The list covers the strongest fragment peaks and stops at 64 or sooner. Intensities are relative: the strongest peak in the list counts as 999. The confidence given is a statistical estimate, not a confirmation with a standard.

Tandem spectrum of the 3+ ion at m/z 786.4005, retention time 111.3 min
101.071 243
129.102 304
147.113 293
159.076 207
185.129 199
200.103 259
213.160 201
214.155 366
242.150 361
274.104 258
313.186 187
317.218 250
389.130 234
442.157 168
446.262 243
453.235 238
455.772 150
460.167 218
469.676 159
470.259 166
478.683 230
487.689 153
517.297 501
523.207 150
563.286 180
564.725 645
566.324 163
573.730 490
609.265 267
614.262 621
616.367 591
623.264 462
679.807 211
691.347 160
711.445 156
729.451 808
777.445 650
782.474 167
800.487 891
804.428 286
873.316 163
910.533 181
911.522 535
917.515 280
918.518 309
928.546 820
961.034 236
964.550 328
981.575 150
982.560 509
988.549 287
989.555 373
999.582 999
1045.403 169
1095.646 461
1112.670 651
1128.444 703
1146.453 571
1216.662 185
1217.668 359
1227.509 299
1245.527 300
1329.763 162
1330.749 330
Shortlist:
1) TGDDAGDGTTT[Dehydrated]ATVLAQAIVAEGLK (prob. 0.25)
2) TGDDAGD[Dehydrated]GTTTATVLAQAIVAEGLK (prob. 0.20)
3) TGDDAGDGT[Dehydrated]TTATVLAQAIVAEGLK (prob. 0.20)
4) TGDDAGDGTT[Dehydrated]TATVLAQAIVAEGLK (prob. 0.20)
5) none of these (prob. 0.15)
Peak annotations for the first candidate: 999.582 = y10, 800.487 = y8, 928.546 = y9, 729.451 = y7, 1128.444 = b13-H2O, 1112.670 = y11, 616.367 = y6, 1146.453 = b13, 911.522 = y9-NH3, 982.560 = y10-NH3, 517.297 = y5, 1095.646 = y11-NH3, 129.102 = y1-H2O, 1245.527 = b14, 1227.509 = b14-H2O, 147.113 = y1, 200.103 = int(AQ), 274.104 = b3, 317.218 = y3, 101.071 = immonium Q, 446.262 = y4, 389.130 = b4, 460.167 = b5, 159.076 = b2, 213.160 = int(VL), 185.129 = int(LA), 313.186 = int(LAQ), 910.533 = y9-H2O, 1045.403 = b12, 442.157 = b5-H2O, 782.474 = y8-H2O, 873.316 = b10-H2O, 711.445 = y7-H2O, 981.575 = y10-H2O, 455.772 = y9-H2O^2+

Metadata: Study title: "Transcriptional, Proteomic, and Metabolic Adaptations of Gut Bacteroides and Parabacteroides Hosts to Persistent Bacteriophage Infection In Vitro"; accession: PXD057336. The proteins had been digested by trypsin. Instrument = Orbitrap Exploris 480; fragmentation = HCD.